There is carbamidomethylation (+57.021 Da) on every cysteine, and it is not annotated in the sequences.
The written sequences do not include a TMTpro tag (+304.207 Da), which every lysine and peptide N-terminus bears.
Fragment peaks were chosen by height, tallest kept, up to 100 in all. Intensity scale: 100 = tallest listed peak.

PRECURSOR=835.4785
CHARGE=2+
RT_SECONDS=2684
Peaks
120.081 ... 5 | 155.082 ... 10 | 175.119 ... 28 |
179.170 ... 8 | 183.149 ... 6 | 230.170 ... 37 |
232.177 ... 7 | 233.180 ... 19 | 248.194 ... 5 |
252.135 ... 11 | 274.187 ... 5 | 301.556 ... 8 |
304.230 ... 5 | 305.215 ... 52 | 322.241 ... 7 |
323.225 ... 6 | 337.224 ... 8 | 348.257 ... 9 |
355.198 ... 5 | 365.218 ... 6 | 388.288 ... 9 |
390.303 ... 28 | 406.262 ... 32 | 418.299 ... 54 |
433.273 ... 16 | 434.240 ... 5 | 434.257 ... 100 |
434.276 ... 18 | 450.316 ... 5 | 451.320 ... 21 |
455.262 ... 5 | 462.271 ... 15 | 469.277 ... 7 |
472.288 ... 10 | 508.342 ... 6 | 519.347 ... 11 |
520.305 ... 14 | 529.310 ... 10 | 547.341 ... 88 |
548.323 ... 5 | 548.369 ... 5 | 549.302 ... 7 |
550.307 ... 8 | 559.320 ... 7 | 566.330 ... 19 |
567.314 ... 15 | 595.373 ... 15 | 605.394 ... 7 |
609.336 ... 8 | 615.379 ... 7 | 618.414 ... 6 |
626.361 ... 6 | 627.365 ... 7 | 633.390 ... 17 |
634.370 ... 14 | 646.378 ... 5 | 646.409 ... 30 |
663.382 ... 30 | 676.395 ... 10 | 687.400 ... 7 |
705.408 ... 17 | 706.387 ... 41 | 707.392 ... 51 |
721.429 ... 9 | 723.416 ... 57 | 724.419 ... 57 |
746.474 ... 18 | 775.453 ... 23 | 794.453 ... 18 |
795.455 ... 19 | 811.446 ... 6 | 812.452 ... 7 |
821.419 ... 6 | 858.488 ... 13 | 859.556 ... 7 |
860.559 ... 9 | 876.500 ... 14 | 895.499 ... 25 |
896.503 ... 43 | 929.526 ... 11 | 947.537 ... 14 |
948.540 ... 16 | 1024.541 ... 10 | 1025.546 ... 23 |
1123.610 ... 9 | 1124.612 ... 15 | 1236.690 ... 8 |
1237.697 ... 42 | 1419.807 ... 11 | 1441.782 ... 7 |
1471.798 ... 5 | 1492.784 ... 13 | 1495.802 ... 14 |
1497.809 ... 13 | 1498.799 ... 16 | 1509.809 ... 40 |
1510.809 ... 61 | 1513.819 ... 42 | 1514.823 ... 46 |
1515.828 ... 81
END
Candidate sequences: {"ELVETAPPGPLSR": "very high"}
Formula: C68[13C]7H125N17[15N]2O23
Theoretical neutral mass: 1668.9371 Da
Protein: Ankyrin repeat domain 34B (Ankrd34b, D3ZKP1)
Residues: 403-415
Ion assignments:
ion	m/z
y1	175.119
y4	472.288
y5	529.310
y6	626.361
y7	723.416
y8	794.453
y9	895.499
y10	1024.541
y11	1123.610
y12	1236.690
b1	434.257
b2	547.341
b3	646.409
b4	775.453
b5	876.500
b6	947.537
y4-NH3	455.262
y6-NH3	609.336
y7-H2O	705.408
y7-NH3	706.387
b5-H2O	858.488
b6-H2O	929.526
a1	406.262
a2	519.347
a3	618.414
int PPG	252.135
int GPLS	355.198
int PGPL	365.218
int PPGPL	462.271
int PPGPLS	549.302
cleaved tag	305.215
b6 13C	948.540

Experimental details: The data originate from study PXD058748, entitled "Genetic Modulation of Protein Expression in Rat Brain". Species: Rattus norvegicus. Experimental condition: material: whole brain. Cleavage enzyme: trypsin. Precursors were fragmented using HCD; instrument: Orbitrap Fusion.